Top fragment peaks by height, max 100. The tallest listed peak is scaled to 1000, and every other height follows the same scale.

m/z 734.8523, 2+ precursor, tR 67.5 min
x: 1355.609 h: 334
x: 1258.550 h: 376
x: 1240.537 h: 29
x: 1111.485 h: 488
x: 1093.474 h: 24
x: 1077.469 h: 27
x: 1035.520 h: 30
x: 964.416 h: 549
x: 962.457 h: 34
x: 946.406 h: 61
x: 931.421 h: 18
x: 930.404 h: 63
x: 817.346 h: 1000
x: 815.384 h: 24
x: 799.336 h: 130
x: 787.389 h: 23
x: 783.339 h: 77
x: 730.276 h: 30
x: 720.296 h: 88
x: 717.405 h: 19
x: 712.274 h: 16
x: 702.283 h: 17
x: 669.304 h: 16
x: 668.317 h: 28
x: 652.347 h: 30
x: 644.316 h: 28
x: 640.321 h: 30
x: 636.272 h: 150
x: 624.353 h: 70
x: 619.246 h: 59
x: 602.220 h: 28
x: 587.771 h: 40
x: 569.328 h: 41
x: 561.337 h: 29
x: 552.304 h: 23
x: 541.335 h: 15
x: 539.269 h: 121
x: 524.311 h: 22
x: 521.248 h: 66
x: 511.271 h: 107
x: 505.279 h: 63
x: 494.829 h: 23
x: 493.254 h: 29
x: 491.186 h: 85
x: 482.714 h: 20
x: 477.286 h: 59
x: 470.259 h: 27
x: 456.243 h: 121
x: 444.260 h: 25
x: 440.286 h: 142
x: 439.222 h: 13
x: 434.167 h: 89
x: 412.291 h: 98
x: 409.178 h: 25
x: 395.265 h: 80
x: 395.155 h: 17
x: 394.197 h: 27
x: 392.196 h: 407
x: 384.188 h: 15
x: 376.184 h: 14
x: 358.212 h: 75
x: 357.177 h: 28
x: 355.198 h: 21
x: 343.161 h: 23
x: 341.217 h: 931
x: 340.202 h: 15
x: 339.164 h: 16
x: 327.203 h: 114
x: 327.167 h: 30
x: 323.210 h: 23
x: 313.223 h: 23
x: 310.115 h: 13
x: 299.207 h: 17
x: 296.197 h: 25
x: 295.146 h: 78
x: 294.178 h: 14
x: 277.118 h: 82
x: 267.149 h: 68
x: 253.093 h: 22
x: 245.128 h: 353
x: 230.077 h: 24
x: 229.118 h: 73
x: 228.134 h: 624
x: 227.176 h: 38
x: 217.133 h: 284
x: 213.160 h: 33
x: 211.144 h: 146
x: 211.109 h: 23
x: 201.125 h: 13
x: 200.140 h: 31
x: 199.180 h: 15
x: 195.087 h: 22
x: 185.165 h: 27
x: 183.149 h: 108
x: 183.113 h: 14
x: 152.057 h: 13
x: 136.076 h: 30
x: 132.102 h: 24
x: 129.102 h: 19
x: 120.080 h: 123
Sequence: IPFFFPTQGHDY
Conf.: firm, 99%
Calculated mass: 1467.6823 Da
Cleavages seen: 10 of 11
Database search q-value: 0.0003
Protein match: Activating signal cointegrator 1 complex subunit 3 (ASCC3, Q8N3C0)
Species: Homo sapiens
Observed mass: 1467.690 Da
Order taken from the database: H10-D11
Explained peaks: 120.080 [imm. F]; 136.076 [imm. Y]; 183.149 [a2]; 195.087 [internal GH]; 211.144 [b2]; 217.133 [internal PF-CO]; 245.128 [internal PF]; 253.093 [internal HD]; 267.149 [internal FF-CO]; 295.146 [internal FF]; 310.115 [internal GHD]; 327.167 [internal PTQ]; 340.202 [b3-H2O]; 358.212 [b3]; 384.188 [internal PTQG]; 392.196 [internal PFF]; 409.178 [y7(2+)]; 434.167 [y3]; 477.286 [a4]; 482.714 [y8(2+)]; 491.186 [y4]; 505.279 [b4]; 521.248 [internal PTQGH]; 539.269 [internal PFFF]; 602.220 [y5-NH3]; 619.246 [y5]; 624.353 [a5]; 636.272 [internal PTQGHD]; 644.316 [b11(2+)]; 652.347 [b5]; 669.304 [y11-H2O(2+)]; 702.283 [y6-H2O]; 720.296 [y6]; 799.336 [y7-H2O]; 817.346 [y7]; 946.406 [y8-H2O]; 964.416 [y8]; 1035.520 [b9]; 1093.474 [y9-H2O]; 1111.485 [y9]; 1240.537 [y10-H2O]; 1258.550 [y10]; 1355.609 [y11]

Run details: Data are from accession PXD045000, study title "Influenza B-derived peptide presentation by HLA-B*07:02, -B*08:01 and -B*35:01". Species: Homo sapiens. Conditions of this sample: strain: C1R.B*35:01; material: B-lymphoblastoid cells; genotype: transfected with HLA-B*35:01; treatment: uninfected; extract: HLA class I peptides immunopurified with W6/32 antibody; fraction: pool 8. The peptides were analyzed without enzymatic digestion. Acquisition instrument: Q Exactive.